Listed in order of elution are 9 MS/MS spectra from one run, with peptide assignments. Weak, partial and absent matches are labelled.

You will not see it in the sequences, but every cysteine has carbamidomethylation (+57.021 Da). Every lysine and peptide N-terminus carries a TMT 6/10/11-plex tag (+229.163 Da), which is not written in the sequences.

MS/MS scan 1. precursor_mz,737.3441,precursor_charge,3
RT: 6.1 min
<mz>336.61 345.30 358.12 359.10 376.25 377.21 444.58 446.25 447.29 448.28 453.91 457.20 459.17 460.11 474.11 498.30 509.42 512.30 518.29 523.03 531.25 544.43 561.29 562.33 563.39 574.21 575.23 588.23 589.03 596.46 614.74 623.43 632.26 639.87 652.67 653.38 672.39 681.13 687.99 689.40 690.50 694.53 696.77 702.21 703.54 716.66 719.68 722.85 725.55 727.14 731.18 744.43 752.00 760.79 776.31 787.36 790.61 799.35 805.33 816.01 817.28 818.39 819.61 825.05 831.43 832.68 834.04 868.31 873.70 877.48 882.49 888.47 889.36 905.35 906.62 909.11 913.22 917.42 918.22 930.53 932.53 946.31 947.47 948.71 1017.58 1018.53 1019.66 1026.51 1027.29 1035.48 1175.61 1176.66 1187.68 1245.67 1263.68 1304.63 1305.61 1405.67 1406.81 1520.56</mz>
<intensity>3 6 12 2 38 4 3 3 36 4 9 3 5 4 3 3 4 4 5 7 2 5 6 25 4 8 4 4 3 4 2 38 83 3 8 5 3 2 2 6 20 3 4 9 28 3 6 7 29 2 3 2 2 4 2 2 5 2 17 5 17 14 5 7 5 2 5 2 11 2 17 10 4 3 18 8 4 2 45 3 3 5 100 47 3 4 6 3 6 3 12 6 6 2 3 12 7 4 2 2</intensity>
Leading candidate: SEENEEPMETDQN[Deamidated]AK
Confidence: 90%
Lower-ranked matches: SEENEEPMETDQ[Deamidated]NAK (confidence 10%)
The site of the modification is ambiguous.
Chemical formula: C84[13C]8H146N20[15N]2O38S; Stretches of unproven order: S1-E2, E3-N4, P7-M8
Fragment assignments (top candidate): 947.47 [b6 or y14^2]; 632.26 [y9^2]; 918.22 [b14^2]; 376.25 [y1]; 623.43 [y9-H2O^2]; 447.29 [y2]; 703.54 [b10^2]; 562.33 [y3]; 690.50 [y4]; 906.62 [y6]; 882.49 [b13^2]; 805.33 [y5]; 1304.63 [b9]; 1175.61 [b8]; 888.47 [y6-H2O]; 453.91 [y6^2]; 909.11 [b14-H2O^2]; 652.67 [b9^2]; 1305.61 [b9+i]; 1176.66 [b8+i]; 689.40 [b4]; 518.29 [y7^2]; 563.39 [y3+i]; 377.21 [y1+i]; 1405.67 [b10]; 889.36 [y6-H2O+i]; 448.28 [y2+i]; 1263.68 [y9]; 1035.48 [y7]; 446.25 [b2]; 1520.56 [b11]; 1406.81 [b10+i]

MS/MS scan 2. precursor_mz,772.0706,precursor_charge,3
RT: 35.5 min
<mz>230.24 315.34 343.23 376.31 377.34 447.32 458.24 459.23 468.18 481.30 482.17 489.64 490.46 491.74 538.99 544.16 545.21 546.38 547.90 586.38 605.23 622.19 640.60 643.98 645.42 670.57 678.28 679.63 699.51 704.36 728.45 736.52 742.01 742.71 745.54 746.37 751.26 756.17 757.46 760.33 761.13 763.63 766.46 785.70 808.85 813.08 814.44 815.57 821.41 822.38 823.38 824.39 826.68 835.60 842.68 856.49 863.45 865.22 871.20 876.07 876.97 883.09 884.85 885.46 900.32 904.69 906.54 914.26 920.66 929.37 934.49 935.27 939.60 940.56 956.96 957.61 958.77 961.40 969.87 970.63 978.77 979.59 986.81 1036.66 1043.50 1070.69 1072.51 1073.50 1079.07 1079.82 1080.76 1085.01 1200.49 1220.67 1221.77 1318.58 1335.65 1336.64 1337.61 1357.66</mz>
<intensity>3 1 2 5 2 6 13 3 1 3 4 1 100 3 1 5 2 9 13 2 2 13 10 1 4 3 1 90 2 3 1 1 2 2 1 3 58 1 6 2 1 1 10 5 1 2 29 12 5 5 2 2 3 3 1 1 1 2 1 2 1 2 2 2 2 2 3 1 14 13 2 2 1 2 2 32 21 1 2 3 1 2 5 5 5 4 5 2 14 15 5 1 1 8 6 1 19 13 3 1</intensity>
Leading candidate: LDQLDGSFDDPNTVVAK with a sodium ion in place of a proton (+21.982 Da) (unlocalised)
Confidence: 90%
Fragment assignments: 679.63 [b10^2]; 751.26 [y12^2]; 957.61 [y7]; 814.44 [b5]; 958.77 [y7+i]; 929.37 [y15^2]; 547.90 [y8^2]; 458.24 [b2]; 815.57 [b5+i]; 766.46 [precursor-H2O^3]; 546.38 [y3]; 1220.67 [b9]; 1221.77 [b9+i]; 447.32 [y2]; 376.31 [y1]; 645.42 [y4]; 835.60 [b13^2]; 459.23 [b2+i]; 746.37 [y5]; 699.51 [b4]; 884.85 [b14^2]; 865.22 [y14^2]; 377.34 [y1+i]

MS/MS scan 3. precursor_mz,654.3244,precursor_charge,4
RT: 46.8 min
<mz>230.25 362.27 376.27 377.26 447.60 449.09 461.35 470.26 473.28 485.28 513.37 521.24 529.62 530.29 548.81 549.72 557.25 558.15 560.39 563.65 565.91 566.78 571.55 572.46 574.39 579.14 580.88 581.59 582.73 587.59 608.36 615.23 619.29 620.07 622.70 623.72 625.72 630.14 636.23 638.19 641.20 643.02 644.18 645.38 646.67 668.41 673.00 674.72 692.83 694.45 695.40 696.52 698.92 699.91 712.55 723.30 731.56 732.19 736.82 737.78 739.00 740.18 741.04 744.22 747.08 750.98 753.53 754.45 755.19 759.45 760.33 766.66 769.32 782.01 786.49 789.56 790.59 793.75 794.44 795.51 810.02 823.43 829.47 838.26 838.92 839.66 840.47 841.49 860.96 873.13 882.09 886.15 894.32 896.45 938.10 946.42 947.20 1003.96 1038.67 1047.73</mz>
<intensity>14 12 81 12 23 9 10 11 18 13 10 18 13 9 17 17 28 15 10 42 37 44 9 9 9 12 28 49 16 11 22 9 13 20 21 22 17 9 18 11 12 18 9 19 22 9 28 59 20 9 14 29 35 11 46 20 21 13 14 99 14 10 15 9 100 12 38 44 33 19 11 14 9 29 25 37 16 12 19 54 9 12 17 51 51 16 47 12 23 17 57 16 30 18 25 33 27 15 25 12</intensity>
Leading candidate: not identified

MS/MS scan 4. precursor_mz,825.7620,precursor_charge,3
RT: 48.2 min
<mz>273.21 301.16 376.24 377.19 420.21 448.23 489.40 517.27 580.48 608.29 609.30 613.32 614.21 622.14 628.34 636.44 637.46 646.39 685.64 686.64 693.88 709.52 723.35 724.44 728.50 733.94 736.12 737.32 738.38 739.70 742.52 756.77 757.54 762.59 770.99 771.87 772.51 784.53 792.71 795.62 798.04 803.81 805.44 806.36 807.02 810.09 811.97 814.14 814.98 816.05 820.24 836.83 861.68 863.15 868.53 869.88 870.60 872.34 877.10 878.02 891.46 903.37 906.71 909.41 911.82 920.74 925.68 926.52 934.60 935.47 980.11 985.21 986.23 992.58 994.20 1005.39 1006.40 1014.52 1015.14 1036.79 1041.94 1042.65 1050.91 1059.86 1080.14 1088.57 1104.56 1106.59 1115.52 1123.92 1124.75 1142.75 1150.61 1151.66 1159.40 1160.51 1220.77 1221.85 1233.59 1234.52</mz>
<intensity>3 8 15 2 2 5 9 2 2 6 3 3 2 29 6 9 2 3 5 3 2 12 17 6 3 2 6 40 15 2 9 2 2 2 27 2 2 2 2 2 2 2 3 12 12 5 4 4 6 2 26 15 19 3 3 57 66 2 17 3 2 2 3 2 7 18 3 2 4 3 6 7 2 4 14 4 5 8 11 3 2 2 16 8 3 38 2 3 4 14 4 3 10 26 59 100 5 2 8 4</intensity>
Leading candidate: AFCEPGNVENNGVLSFIK plus a sodium ion in place of a proton (+21.982 Da), site not determined
Confidence: 90%
Fragment assignments: 869.88 [y14^2]; 737.32 [b4]; 770.99 [b12^2]; 920.74 [b15^2]; 723.35 [y4]; 877.10 [b14^2]; 1050.91 [b17^2]; 376.24 [y1]; 738.38 [b4+i]; 994.20 [b16^2]; 806.36 [a5]; 636.44 [y3]; 742.52 [b11^2]; 489.40 [y2]; 301.16 [b1]; 1014.52 [y16^2]; 608.29 [b3]; 736.12 [y11^2]; 628.34 [b9^2]; 724.44 [y4+i]; 448.23 [b2]; 1220.77 [y9]; 934.60 [y15^2]; 1005.39 [b7]; 992.58 [y7]; 1106.59 [y8]; 273.21 [a1]; 609.30 [b3+i]; 637.46 [y3+i]; 1221.85 [y9+i]; 377.19 [y1+i]

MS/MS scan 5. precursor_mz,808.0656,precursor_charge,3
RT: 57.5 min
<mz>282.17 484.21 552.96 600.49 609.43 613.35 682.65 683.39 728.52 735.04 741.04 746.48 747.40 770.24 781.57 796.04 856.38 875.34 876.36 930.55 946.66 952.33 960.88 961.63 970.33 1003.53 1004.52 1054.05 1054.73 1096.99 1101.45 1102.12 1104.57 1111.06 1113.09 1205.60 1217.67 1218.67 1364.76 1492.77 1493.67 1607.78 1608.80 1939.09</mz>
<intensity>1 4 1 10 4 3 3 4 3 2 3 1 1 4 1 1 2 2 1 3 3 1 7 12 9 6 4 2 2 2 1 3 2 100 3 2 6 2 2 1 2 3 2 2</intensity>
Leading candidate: NECLEAGTLFQDPSFPAIPS
Confidence: 90%
Chemical formula: C105[13C]4H165N24[15N]O35S; Stretches of unproven order: N1-L4, P13-F15, P16-S20
Fragment assignments: 600.49 [b9-H2O^2]; 970.33 [b15^2]; 960.88 [b15-H2O^2]; 1003.53 [b7]; 1217.67 [b9]; 609.43 [b9^2]; 484.21 [y5]; 1004.52 [b7+i]; 728.52 [b4-H2O]; 613.35 [y6-H2O]; 1607.78 [b12]; 946.66 [b6]; 930.55 [y9]; 1218.67 [b9+i]; 875.34 [b5]; 1104.57 [b8]; 1205.60 [y11]; 1608.80 [b12+i]; 1364.76 [b10]; 1493.67 [b11+i]; 1492.77 [b11]; 746.48 [b4]; 876.36 [b5+i]

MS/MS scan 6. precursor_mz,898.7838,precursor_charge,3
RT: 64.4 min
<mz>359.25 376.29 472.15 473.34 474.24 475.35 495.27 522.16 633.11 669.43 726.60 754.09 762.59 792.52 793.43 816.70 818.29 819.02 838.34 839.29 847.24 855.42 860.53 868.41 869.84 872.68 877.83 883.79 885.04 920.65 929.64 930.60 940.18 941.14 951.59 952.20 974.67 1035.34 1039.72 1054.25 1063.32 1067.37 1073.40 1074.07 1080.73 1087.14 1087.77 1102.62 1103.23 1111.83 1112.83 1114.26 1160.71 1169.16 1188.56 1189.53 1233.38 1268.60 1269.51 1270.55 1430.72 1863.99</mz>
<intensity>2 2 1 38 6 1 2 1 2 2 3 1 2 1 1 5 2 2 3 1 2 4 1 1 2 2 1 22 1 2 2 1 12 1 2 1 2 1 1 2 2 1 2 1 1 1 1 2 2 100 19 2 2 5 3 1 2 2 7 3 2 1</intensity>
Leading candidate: no confident match

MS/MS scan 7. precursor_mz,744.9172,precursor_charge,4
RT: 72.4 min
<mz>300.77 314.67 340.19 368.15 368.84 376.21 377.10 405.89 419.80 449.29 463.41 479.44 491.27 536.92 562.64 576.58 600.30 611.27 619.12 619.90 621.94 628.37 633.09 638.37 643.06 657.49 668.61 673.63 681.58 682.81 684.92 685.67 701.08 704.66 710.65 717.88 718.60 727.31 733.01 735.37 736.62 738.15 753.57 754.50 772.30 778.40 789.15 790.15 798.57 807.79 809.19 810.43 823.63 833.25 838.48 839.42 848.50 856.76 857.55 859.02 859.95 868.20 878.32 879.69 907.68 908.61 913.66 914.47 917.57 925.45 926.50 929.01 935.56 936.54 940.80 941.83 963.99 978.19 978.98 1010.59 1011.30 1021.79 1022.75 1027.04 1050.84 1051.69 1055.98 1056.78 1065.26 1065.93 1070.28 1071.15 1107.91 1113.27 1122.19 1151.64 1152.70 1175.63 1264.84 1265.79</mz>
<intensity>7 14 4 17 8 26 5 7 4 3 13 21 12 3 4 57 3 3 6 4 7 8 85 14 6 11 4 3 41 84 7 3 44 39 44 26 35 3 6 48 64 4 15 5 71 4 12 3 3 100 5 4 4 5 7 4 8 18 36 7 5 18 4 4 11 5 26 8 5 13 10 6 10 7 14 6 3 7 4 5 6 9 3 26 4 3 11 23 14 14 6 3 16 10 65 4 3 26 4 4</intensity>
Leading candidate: not identified

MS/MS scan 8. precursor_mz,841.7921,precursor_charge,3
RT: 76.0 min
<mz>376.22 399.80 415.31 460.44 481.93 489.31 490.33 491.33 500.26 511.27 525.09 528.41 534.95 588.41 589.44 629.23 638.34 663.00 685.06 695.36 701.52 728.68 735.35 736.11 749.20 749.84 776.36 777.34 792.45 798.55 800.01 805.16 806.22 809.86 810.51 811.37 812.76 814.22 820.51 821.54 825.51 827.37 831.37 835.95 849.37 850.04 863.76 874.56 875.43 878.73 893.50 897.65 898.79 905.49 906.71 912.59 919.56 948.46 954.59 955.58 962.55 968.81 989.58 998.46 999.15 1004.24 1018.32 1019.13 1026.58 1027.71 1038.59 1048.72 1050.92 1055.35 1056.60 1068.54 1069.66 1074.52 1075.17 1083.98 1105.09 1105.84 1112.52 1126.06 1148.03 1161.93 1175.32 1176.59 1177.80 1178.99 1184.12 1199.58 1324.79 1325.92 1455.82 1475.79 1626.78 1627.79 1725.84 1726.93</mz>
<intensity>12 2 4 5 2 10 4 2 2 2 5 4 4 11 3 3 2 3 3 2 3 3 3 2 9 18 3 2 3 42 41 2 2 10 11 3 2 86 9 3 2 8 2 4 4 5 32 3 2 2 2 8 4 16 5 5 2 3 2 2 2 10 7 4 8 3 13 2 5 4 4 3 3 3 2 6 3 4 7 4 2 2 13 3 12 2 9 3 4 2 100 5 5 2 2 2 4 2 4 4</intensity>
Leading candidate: unknown

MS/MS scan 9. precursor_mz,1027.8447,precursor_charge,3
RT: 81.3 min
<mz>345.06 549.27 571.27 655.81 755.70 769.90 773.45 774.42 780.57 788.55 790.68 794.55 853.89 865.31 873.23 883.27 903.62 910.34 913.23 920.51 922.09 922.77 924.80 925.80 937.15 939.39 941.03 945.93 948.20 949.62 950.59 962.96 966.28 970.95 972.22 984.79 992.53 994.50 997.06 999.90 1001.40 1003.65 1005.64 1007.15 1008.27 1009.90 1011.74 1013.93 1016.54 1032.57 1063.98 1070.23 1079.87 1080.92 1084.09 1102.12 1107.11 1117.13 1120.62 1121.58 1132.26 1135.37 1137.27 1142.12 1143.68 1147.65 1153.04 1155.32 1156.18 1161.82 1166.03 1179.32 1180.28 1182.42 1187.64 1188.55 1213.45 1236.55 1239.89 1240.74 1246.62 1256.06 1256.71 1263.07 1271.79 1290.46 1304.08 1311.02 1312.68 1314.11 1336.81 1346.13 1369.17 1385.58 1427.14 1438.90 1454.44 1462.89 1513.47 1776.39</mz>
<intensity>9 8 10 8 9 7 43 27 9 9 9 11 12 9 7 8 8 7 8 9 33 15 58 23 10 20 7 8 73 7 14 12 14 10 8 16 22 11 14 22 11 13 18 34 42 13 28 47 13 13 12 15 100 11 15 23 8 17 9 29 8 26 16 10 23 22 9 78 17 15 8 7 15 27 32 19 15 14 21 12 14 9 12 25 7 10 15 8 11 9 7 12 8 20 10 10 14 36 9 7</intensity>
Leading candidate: DLLSDWLDSTLGCDVTDNSIFSK plus a sodium ion in place of a proton (+21.982 Da), site not determined
Confidence: 40%
Lower-ranked matches: none of these (confidence 60%)
Fragment assignments: 1079.87 [b17^2]; 1155.32 [y18^2]; 948.20 [y15^2]; 924.80 [y6]; 773.45 [b5 or b12^2]; 922.09 [b14^2]; 1187.64 [b8]; 925.80 [y6+i]; 1239.89 [y9]; 1188.55 [b8+i]; 1005.64 [y16^2]; 1180.28 [b19^2]; 1236.55 [b20^2]; 1240.74 [y9+i]; 853.89 [y13^2 or b13^2]; 1312.68 [y21^2]; 571.27 [b3 or y8^2]; 1256.06 [y20^2]; 913.23 [b14-H2O^2]; 1369.17 [y22^2]

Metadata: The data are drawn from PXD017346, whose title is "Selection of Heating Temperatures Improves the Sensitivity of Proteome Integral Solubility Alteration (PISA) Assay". The biological source of the sample is Homo sapiens. The sample: material: cell line lysate. Digestion of the proteins employed trypsin. Fragmentation by CID; spectra measured on Orbitrap Fusion. Fragment m/z values are accurate only to about 0.5.